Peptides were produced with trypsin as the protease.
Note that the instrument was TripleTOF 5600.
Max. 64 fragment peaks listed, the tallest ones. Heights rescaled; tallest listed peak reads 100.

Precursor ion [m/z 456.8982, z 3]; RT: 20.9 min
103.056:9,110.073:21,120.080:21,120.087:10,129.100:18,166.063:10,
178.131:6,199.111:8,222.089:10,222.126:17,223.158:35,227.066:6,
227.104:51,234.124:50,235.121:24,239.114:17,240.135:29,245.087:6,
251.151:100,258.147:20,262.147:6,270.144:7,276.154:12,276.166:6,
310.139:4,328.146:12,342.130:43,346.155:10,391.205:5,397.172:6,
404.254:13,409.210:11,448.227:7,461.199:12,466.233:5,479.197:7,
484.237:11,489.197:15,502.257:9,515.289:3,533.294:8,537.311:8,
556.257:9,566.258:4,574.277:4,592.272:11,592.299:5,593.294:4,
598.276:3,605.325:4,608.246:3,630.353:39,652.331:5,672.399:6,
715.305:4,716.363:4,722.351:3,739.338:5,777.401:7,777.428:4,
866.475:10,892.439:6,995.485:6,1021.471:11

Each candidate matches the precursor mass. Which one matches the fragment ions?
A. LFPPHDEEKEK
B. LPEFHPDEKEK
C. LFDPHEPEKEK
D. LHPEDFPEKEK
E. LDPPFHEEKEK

Choice D (LHPEDFPEKEK).

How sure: 0.99
Ions assigned: immonium H 110.07 | immonium F 120.08 | y1-H2O+ 129.10 | a2+ 223.16 | b2+ 251.15 | y2-H2O+ 258.15 | y2+ 276.15 | int(PED) 342.13 | y3+ 404.25 | int(PEKE) 484.24 | int(PEDF) 489.20 | y4-H2O+ 515.29 | y4+ 533.29 | b5+ 592.27 | y5+ 630.35 | b6+ 739.34 | y6+ 777.40 | y7+ 892.44 | y8+ 1021.47